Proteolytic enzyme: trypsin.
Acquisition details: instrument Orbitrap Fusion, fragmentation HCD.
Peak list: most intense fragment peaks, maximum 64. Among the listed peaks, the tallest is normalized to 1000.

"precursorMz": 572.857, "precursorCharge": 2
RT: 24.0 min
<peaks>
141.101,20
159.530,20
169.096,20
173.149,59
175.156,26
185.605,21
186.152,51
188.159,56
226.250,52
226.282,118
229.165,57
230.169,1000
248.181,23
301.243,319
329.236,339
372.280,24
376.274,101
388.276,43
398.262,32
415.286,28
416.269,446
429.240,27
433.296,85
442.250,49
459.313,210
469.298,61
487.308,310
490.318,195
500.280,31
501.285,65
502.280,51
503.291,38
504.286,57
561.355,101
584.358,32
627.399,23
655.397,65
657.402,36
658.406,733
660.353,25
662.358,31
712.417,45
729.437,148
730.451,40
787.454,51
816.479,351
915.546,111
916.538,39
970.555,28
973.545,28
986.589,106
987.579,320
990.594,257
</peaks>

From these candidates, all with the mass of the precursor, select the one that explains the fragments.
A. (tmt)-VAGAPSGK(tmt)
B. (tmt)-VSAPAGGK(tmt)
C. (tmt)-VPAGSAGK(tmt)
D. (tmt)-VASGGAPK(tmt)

Answer B: (tmt)-VSAPAGGK(tmt). b and y ion matches: 5 for A, 13 for B, 5 for C and 5 for D.

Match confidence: 99%
Peak identities: 141.101 is int(AP-CO), 169.096 is int(AP), 230.169 is whole tag, 301.243 is a1, 329.236 is b1, 376.274 is y1, 388.276 is a2, 398.262 is b2-H2O, 415.286 is y2-H2O, 416.269 is b2, 433.296 is y2, 459.313 is a3, 469.298 is b3-H2O, 487.308 is b3, 490.318 is y3, 561.355 is y4, 584.358 is b4, 627.399 is a5, 655.397 is b5, 658.406 is y5, 712.417 is b6, 729.437 is y6, 816.479 is y7